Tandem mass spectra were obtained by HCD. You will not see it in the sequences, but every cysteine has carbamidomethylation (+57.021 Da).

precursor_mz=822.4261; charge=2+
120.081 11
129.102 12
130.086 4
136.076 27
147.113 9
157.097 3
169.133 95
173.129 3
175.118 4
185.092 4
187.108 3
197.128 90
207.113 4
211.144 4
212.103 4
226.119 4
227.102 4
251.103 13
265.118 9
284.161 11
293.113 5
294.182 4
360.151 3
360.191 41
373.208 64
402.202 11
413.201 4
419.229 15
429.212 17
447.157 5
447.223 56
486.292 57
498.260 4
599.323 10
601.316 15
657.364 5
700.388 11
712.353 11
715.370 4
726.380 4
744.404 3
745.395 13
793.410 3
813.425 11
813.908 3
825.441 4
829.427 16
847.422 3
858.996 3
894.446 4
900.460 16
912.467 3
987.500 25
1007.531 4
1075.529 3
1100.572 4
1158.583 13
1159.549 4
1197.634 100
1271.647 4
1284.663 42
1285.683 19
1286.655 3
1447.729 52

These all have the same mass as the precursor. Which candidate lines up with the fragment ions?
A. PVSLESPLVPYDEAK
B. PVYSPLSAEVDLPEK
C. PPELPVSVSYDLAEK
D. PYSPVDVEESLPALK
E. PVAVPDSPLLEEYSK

Candidate B, PVYSPLSAEVDLPEK. Ion types: b and y; matched: 4 for A, 19 for B, 2 for C, 2 for D and 3 for E.

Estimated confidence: 0.99
Fragment ions: 129.102 = y1-H2O, 130.086 = y1-NH3, 136.076 = imm(Y), 147.113 = y1, 157.097 = internal SP-CO, 169.133 = a2, 185.092 = internal SP, 197.128 = b2, 211.144 = internal PL, 227.102 = internal PE, 251.103 = internal YS, 360.191 = b3, 373.208 = y3, 419.229 = a4, 429.212 = b4-H2O, 447.223 = b4, 486.292 = y4, 599.323 = y11²⁺, 601.316 = y5, 657.364 = b6, 700.388 = y6, 715.370 = y13-H2O²⁺, 726.380 = b7-H2O, 813.425 = p-H2O²⁺, 813.908 = p-NH3²⁺, 829.427 = y7, 900.460 = y8, 987.500 = y9, 1100.572 = y10, 1158.583 = b11, 1197.634 = y11, 1271.647 = b12, 1284.663 = y12, 1447.729 = y13